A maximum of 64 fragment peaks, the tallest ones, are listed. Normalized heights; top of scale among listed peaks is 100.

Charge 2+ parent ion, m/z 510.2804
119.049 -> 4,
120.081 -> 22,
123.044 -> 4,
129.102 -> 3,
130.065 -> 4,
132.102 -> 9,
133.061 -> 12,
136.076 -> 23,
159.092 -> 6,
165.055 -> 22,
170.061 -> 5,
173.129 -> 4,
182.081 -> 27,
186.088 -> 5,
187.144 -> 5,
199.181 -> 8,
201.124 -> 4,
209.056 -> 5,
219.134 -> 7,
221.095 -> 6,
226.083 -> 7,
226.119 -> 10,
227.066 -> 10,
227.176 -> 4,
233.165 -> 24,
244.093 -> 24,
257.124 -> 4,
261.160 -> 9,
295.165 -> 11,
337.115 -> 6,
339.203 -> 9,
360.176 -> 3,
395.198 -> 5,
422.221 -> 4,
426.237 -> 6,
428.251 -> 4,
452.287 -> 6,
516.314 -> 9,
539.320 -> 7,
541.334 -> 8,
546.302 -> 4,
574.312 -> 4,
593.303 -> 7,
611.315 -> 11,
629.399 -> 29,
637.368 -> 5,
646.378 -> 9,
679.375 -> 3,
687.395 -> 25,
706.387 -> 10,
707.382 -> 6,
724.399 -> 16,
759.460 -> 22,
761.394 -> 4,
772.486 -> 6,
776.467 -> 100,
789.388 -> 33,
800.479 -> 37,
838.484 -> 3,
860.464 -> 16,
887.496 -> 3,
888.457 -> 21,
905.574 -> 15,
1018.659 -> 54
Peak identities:
- 132.102: y1+ +L
- 516.314: y4+ +REV
- 629.399: y5+ +L
- 776.467: y6+ +F
- 244.093: b2+ +DQ
- 789.388: b6+
- 395.198: b6++
- 888.457: b7+ +V
- 887.496: y7-NH3+
- 226.083: b2-H2O+
- 227.066: b2-NH3+
- 761.394: a6+
- 860.464: a7+
- 546.302: int. FLRE
- 120.081: immonium F
Suggested sequence: DQFLREVL (confident, 99%)
Mods: none; Formula: C46H74N12O14; Theoretical neutral mass: 1018.5447 Da; Backbone bonds with an ion: 5 of 7; Protein match: Dystrobrevin alpha (DTNA, Q9Y4J8); Residues: 168-175; Protein's organism: Homo sapiens; Observed mass: 1018.546 Da; Residues the ladder does not order: D1-Q2, R5-E6

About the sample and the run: The origin of the sample is Homo sapiens. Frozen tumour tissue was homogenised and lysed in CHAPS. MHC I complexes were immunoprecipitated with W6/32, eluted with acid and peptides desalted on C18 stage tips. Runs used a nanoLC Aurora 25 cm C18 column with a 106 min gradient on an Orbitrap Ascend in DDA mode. Conditions of this sample: material: primary tumor tissue (colon); clinical group: colorectal adenocarcinoma; extract: HLA class I peptides (W6/32 immunoprecipitation). The spectra come from peptides that were not subjected to protease digestion. Spectra were acquired on Orbitrap Ascend.